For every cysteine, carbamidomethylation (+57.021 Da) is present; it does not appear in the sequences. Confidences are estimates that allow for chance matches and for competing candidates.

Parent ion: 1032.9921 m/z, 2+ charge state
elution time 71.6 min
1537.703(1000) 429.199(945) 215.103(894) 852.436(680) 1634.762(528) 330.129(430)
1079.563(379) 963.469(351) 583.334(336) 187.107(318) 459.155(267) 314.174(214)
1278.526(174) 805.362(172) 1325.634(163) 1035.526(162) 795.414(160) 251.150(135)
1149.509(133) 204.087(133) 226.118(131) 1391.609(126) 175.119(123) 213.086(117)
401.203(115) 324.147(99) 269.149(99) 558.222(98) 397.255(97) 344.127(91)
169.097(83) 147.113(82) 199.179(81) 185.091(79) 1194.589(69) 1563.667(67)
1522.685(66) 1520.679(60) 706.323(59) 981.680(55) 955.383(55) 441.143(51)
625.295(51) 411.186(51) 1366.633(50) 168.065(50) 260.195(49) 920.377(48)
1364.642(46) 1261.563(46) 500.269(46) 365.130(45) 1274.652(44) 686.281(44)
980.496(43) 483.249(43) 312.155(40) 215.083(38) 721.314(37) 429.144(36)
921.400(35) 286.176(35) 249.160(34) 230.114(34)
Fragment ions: y1 +K at 147.113 | y2 +L at 260.195 | y3 +H at 397.255 | y4 +W at 583.334 | y6 +PD at 795.414 | y7 +G at 852.436 | y8 +Q at 980.496 | y9 +V at 1079.563 | y10 +D at 1194.589 | y11 +M at 1325.634 | y13 +PD at 1537.703 | b2 +VD at 215.103 | b3 +V at 314.174 | b4 +D at 429.199 | y8-NH3 at 963.469 | y13-NH3 at 1520.679 | b4-H2O at 411.186 | a2 at 187.107 | a3 at 286.176 | a4 at 401.203 | int(PD-CO) at 185.091 | int(PD) at 213.086 | int(HL) at 251.150 | int(DVP) at 312.155 | int(WH) at 324.147 | int(DVD) at 330.129 | int(PDM) at 344.127 | int(PDMD) at 459.155 | int(PDMDV) at 558.222 | int(PDMDVQ) at 686.281
Best hit: VDVDVPDMDVQGPDWHLK (0.99)
Molecular formula: C91H137N23O30S; Theoretical neutral mass: 2063.9622 Da; Share of listed intensity explained: 71%; Cleavages seen: 14 of 17; Observed mass: 2063.970 Da; Residues the ladder does not order: V1-D2, P6-D7, P13-D14

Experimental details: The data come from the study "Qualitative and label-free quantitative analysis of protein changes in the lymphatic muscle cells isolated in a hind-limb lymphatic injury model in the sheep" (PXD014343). The sample was obtained from Ovis aries. Sample conditions: material: primary lymphatic muscle cells (cultured); medium: DMEM high glucose with 10% fetal bovine serum; pooling: cells pooled from three sheep by leg of origin. Digest: trypsin. Source instrument: Q Exactive.